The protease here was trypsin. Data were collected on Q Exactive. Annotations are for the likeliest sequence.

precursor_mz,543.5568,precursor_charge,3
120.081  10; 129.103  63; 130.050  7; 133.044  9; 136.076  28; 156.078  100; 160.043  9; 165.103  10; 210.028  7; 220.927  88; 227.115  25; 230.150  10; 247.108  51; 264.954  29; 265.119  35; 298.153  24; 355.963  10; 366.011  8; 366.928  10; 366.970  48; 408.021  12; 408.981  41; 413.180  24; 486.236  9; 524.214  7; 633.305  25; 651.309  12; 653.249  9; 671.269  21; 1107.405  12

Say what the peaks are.
imm(F) at 120.081; imm(C(cam)) at 133.044; imm(Y) at 136.076; y1 at 156.078; y2 at 227.115; int(TK) at 230.150; a2 at 265.119; y3 at 298.153; y4 at 413.180; y5-H2O at 524.214; y6-H2O at 653.249; y6 at 671.269; y9 at 1107.405

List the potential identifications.
EYTKFC[Carbamidomethyl]EEEDAAH - 99%

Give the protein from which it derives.
Glycine cleavage system H protein 3, mitochondrial (GDH3, Q9LQL0), residues 154 to 166 (other genes whose proteins hold it: 2).

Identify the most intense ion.
m/z 156.078 is identified as y1, representing the last residue (H), charge 1+.

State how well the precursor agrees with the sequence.
m/z calculated: 543.5560. Resulting error: +1.5 ppm.